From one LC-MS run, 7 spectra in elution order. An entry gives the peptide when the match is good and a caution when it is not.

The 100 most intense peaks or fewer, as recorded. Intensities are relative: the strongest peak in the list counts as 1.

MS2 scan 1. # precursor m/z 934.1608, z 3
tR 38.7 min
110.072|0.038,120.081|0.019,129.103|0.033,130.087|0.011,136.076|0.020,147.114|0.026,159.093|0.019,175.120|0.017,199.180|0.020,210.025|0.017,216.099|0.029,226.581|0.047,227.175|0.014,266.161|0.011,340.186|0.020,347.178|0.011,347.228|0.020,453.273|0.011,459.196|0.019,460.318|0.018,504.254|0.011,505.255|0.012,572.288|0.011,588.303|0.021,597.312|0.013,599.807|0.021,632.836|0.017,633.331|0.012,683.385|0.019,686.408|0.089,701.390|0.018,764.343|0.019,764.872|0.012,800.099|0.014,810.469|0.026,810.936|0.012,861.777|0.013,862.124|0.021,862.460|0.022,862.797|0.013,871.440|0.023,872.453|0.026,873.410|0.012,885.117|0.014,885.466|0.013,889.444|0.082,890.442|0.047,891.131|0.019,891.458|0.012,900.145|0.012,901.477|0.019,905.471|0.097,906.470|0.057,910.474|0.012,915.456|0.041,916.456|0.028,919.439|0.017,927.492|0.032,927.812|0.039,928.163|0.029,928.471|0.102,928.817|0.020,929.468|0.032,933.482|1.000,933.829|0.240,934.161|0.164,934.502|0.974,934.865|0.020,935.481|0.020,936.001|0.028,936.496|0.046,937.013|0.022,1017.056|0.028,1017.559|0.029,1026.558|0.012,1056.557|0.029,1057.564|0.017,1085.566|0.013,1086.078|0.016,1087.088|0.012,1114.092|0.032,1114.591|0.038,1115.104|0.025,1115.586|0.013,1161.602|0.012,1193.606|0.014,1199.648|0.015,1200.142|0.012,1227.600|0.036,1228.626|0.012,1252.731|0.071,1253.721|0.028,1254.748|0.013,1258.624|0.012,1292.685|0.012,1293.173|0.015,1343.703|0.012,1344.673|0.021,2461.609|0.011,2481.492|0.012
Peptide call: TNWGIGHGIKDILEAHKGPFTGQGHK selected as M+2 90%
PTMs: none
Monoisotopic mass: 2797.4412 Da
Stretches of unproven order: T1-N2, W3-G4, G8-I12, L13-E14, P19-H25
What each peak is: 928.471 [y9]; 936.496 [b17++ M+1]; 927.812 [precursor-NH3+++]; 110.072 [Imm-H]; 1114.591 [y21++ M+1]; 129.103 [y1-H2O]; 929.468 [y9 M+1]; 927.492 [precursor-H2O+++]; 1114.092 [y21++]; 1017.559 [y19++ M+1]; 1056.557 [y10]; 216.099 [b2]; 936.001 [b17++]; 1017.056 [y19++]; 147.114 [y1]; 871.440 [y8]; 588.303 [y11-H2O++]; 159.093 [Imm-W]; 120.081 [Imm-F]; 459.196 [b4]; 1057.564 [y10 M+1]; 919.439 [b9-NH3]; 632.836 [y12++]; 1193.606 [y11]; 1085.566 [y20++]; 597.312 [y11++]; 1161.602 [b11-H2O]; 910.474 [y9-H2O]; 1292.685 [b12]; 130.087 [y1-NH3]; 266.161 [y2-H2O]; 572.288 [b5]

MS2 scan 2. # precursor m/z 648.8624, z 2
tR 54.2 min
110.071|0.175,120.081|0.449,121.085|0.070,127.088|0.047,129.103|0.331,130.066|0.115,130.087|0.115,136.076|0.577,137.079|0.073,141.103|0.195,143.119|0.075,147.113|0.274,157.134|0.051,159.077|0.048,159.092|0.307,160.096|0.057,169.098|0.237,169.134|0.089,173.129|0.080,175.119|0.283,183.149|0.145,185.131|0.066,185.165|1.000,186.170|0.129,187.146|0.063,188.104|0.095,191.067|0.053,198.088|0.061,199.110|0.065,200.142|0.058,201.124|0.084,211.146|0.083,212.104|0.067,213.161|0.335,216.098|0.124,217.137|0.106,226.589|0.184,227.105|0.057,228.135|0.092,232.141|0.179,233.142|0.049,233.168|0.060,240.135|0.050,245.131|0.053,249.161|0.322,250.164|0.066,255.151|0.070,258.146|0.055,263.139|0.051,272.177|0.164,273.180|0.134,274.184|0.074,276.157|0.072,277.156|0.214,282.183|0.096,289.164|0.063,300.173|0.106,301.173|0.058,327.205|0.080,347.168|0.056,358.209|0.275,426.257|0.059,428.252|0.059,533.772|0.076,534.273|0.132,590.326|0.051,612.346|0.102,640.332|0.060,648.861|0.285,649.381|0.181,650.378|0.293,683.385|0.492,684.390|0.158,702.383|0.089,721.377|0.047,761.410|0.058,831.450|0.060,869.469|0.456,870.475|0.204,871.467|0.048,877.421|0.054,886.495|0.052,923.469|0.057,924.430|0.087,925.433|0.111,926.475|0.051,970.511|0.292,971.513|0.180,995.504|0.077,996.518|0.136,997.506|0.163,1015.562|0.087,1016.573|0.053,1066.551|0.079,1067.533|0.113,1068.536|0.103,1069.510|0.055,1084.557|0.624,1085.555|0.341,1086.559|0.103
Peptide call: VINTWAD(-h2o)IINR 85%; else something else 15%
PTMs: dehydration on D7
Monoisotopic mass: 1295.6986 Da
Stretches of unproven order: V1-I2, D7-I9
What each peak is: 185.165 [a2]; 1084.557 [y9]; 683.385 [y6]; 869.469 [y7]; 1085.555 [y9 M+1]; 213.161 [b2]; 159.092 [Imm-W]; 970.511 [y8]; 648.861 [precursor++]; 175.119 [y1]; 870.475 [y7 M+1]; 971.513 [y8 M+1]; 684.390 [y6 M+1]; 534.273 [y9-NH3++]; 186.170 [a2 M+1]; 1067.533 [y9-NH3]; 1086.559 [y9 M+2]; 1068.536 [y9-NH3 M+1]; 612.346 [y5]; 327.205 [b3]; 1066.551 [y9-H2O]; 533.772 [y9-H2O++]; 289.164 [y2]; 428.252 [b4]; 160.096 [Imm-W M+1]; 590.326 [y10-H2O++]

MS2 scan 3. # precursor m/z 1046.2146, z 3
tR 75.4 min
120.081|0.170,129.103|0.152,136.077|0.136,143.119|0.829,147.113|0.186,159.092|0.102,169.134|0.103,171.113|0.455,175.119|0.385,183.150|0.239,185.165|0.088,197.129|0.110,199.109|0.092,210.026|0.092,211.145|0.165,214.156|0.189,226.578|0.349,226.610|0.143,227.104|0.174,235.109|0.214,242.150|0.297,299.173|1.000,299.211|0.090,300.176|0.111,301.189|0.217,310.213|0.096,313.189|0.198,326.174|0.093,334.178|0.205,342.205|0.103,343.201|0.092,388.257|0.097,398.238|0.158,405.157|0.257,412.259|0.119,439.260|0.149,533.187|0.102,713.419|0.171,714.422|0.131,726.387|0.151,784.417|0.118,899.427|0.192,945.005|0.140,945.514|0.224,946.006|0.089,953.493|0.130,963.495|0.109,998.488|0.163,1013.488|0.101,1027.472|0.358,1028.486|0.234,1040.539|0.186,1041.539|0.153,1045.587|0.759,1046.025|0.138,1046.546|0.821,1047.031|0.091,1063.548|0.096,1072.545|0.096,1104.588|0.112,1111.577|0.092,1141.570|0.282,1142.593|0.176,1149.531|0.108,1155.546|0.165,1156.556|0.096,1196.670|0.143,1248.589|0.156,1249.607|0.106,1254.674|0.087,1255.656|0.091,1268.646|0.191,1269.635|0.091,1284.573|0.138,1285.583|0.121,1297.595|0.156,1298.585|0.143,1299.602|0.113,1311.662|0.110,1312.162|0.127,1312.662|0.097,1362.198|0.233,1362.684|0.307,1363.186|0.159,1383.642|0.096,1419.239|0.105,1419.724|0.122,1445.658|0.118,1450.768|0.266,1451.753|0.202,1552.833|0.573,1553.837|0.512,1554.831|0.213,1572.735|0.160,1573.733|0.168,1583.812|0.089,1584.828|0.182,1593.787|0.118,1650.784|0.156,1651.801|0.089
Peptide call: YAVIC(cam)QEN(deam)GLVPIVEPEILVDGSHDIQK 75%; else YAVIC(cam)Q(deam)ENGLVPIVEPEILVDGSHDIQK 10%; else something else 15%
What each peak is for the leading candidate: 1450.768 [y13]; 945.514 [y17++ M+1]; 235.109 [b2]; 334.178 [b3]; 1451.753 [y26++]; 899.427 [y8]; 1040.539 [precursor-NH3+++]; 147.113 [y1]; 998.488 [y9]; 1248.589 [b11]; 129.103 [y1-H2O]; 945.005 [y17++]; 136.077 [Imm-Y]; 1149.531 [b10]; 388.257 [y3]; 1111.577 [y10]

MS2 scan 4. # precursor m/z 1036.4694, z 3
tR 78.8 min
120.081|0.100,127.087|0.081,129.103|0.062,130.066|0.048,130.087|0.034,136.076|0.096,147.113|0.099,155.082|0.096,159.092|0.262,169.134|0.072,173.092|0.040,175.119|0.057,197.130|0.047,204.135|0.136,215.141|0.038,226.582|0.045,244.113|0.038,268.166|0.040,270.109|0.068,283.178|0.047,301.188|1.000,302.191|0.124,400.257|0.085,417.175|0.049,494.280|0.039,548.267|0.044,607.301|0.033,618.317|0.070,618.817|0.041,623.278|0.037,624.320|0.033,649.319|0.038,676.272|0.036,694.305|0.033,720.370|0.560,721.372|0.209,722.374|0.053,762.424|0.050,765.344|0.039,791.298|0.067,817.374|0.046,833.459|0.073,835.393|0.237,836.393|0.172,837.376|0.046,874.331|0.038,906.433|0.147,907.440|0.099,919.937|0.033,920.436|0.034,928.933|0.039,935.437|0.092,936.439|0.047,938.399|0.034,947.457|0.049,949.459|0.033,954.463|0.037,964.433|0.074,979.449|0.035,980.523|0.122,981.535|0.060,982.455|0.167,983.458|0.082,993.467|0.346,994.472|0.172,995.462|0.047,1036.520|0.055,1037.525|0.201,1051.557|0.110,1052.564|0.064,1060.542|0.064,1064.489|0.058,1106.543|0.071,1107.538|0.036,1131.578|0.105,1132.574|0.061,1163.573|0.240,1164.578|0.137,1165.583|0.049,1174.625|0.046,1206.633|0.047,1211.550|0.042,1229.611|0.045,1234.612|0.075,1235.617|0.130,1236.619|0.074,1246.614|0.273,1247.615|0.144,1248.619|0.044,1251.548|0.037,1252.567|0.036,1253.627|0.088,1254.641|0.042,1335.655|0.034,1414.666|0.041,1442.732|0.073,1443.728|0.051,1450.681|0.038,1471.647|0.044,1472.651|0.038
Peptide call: SPSYLTGEFPGDYGWDTAGLSADPETFAR 99%
PTMs: none
Monoisotopic mass: 3106.3832 Da
Stretches of unproven order: S1-L5, G7-E8, P10-D12, Y13-G14, A22-D23, P24-E25, T26-A28
What each peak is: 720.370 [y6]; 993.467 [y9]; 159.092 [Imm-W]; 1163.573 [y11]; 835.393 [b8]; 721.372 [y6 M+1]; 994.472 [y9 M+1]; 836.393 [b8 M+1]; 982.455 [b9]; 906.433 [y8]; 1164.578 [y11 M+1]; 120.081 [Imm-F]; 907.440 [y8 M+1]; 136.076 [Imm-Y]; 983.458 [b9 M+1]; 1234.612 [y12]; 964.433 [b9-H2O]; 1106.543 [y10]; 270.109 [internal PGD]; 175.119 [y1]; 722.374 [y6 M+2]; 417.175 [b4-H2O]; 1165.583 [y11 M+2]; 817.374 [b8-H2O]; 548.267 [b5]; 1471.647 [b14]; 928.933 [y17++]; 494.280 [y4]; 649.319 [b6]; 1472.651 [b14 M+1]; 1450.681 [y14]; 954.463 [a9]; 1251.548 [b12]; 1107.538 [y10 M+1]; 676.272 [internal PGDYGW]; 1335.655 [y13]; 920.436 [y17-H2O++ M+1]; 919.937 [y17-H2O++]

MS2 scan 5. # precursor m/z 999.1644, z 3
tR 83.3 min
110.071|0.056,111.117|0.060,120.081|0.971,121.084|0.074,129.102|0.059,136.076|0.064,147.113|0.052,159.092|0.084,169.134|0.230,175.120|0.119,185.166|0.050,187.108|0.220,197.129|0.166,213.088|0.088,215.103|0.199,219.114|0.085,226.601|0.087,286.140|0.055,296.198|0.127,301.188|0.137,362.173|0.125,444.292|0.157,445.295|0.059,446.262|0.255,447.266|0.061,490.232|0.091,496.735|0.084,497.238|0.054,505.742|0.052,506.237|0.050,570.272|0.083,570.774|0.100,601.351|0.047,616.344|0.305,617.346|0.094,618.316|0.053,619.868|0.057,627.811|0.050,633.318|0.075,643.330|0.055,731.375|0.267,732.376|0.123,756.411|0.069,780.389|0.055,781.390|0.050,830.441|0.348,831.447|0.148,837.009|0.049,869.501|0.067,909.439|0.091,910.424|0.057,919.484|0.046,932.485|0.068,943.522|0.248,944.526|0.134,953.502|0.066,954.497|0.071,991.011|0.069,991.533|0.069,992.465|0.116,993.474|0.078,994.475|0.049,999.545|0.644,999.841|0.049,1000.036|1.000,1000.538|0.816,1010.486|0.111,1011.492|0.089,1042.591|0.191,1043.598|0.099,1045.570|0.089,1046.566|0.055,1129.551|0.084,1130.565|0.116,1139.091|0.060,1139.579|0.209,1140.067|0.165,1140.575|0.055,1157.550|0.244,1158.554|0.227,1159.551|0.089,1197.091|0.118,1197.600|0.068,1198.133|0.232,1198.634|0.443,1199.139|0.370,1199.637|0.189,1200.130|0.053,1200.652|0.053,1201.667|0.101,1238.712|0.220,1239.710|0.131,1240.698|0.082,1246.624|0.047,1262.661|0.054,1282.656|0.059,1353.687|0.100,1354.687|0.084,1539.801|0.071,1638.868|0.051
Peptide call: DVFAGIDPDLDAQVEFGAFQ(deam)KLGDPTTK 50%; else DVFAGIDPDLDAQ(deam)VEFGAFQKLGDPTTK 30%; else something else 20%
What each peak is for the leading candidate: 120.081 [Imm-F]; 446.262 [y4]; 187.108 [a2]; 1139.579 [y21++]; 215.103 [b2]; 362.173 [b3]; 1197.091 [y22++]; 1130.565 [y21-H2O++]; 490.232 [b5]; 121.084 [Imm-F M+1]; 1539.801 [y14]; 1197.600 [y22++ M+1]; 447.266 [y4 M+1]; 129.102 [y1-H2O]; 286.140 [internal GID]; 618.316 [y6]; 147.113 [y1]; 1638.868 [y15]; 1246.624 [y12-NH3]; 919.484 [y17++]

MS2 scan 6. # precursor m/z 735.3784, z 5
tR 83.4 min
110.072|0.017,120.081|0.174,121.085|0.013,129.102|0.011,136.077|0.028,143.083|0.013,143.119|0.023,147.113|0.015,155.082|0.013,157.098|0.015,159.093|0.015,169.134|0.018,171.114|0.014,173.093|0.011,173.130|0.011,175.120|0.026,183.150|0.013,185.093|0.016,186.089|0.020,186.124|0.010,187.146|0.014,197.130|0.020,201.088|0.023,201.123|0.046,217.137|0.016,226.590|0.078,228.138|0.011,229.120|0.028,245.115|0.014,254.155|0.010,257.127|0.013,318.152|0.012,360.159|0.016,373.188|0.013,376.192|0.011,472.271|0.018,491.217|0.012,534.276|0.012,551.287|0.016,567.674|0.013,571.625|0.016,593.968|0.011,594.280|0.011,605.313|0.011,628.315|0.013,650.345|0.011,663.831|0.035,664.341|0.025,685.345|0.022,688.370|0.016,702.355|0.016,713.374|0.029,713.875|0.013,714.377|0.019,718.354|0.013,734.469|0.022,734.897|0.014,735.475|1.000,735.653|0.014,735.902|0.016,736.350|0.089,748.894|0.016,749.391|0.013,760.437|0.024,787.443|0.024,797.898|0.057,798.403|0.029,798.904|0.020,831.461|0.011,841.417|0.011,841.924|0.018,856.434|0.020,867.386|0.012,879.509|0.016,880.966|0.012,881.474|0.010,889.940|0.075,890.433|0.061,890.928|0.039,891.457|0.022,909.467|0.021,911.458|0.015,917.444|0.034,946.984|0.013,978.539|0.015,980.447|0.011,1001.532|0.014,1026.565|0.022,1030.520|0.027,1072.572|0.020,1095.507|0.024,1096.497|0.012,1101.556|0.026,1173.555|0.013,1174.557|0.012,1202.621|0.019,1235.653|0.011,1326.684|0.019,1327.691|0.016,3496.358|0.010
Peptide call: AVM(ox)LADMAHISGLVAAN(deam)VIPSPFDYADVVTTTTHK 85%; else AVM(ox)LADMAHISGLVAANVIPSPFDYADVVTTTTHK selected as M+1 5%
PTMs: oxidation on M3 and deamidation on N17
Monoisotopic mass: 3671.8215 Da
Stretches of unproven order: A1-V2, L4-L13, A16-N17, P22-D24, D27-V28, T30-H34
What each peak is for the leading candidate: 120.081 [Imm-F]; 889.940 [y16++]; 797.898 [y14++]; 663.831 [b13++]; 798.403 [y14++ M+1]; 713.374 [b14++]; 136.077 [Imm-Y]; 787.443 [y7]; 143.119 [a2]; 891.457 [b18++]; 798.904 [y14++ M+2]; 1072.572 [y10]; 714.377 [b14++ M+2]; 841.924 [b17++]; 110.072 [Imm-H]; 360.159 [internal PFD]; 748.894 [b15++]; 688.370 [y6]; 147.113 [y1]; 1001.532 [y9]; 171.114 [b2]; 749.391 [b15++ M+1]; 713.875 [b14++ M+1]; 121.085 [Imm-F M+1]; 318.152 [b3]; 129.102 [y1-H2O]; 1235.653 [y11]; 841.417 [y15++]

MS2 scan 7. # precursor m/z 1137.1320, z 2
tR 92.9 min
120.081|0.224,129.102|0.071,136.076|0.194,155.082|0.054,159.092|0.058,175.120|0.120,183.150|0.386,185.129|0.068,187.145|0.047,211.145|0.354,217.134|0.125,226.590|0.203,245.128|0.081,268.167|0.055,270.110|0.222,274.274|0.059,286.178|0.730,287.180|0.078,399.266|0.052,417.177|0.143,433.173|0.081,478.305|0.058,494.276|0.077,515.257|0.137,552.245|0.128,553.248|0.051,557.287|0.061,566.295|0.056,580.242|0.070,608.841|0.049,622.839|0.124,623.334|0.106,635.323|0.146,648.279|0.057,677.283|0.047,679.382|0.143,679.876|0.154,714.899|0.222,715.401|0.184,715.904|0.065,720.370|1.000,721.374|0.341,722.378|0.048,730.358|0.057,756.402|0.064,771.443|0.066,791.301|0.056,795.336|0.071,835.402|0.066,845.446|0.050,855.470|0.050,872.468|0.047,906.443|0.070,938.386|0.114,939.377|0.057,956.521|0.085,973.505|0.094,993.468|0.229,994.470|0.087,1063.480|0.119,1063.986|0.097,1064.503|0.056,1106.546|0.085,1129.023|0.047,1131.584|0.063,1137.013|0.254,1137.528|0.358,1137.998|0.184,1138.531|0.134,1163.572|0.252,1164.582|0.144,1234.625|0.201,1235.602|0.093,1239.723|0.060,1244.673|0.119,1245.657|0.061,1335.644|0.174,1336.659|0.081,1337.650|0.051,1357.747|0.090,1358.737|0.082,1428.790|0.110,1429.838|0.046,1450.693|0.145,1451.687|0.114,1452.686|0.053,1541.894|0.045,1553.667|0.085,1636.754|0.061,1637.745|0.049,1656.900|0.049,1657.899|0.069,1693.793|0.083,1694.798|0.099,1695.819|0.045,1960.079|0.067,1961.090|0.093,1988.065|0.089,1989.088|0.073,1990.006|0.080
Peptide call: RSVYEPLQTGLIAIDSMIPIG 90%
PTMs: none
Monoisotopic mass: 2272.2137 Da
Stretches of unproven order: R1-E5, P6-L7, T9-G10, P19-G21
What each peak is: 286.178 [y3]; 714.899 [b13++]; 136.076 [Imm-Y]; 715.401 [b13++ M+1]; 635.323 [b5]; 679.382 [b12++]; 622.839 [b11++]; 1244.673 [b11]; 1428.790 [b13]; 623.334 [b11++ M+1]; 973.505 [b8]; 1961.090 [a18 M+1]; 1357.747 [b12]; 1988.065 [b18]; 287.180 [y3 M+1]; 1657.899 [b15 M+1]; 1960.079 [a18]; 771.443 [b14++]; 715.904 [b13++ M+2]; 1131.584 [b10]; 557.287 [b10-H2O++]; 566.295 [b10++]; 268.167 [y3-H2O]; 399.266 [y4]; 845.446 [b7]; 1656.900 [b15]; 872.468 [b16++]; 1541.894 [b14]

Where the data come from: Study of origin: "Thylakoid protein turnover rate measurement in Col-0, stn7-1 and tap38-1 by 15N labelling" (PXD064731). The sample was prepared from Arabidopsis thaliana. Thylakoid proteins reduced (TCEP), alkylated (iodoacetamide), trypsin in-solution digest, C18 desalting; nano-LC (Ultimate 3000, PepMap C18) on Orbitrap Exploris 240 with a long acetonitrile gradient; 15N metabolic labelling for turnover. Sample details: strain: Col-0; genotype: wild type; treatment: 15N metabolic labelling. Digestion was done with trypsin. MS2 spectra: HCD, acquired on Orbitrap Exploris 240.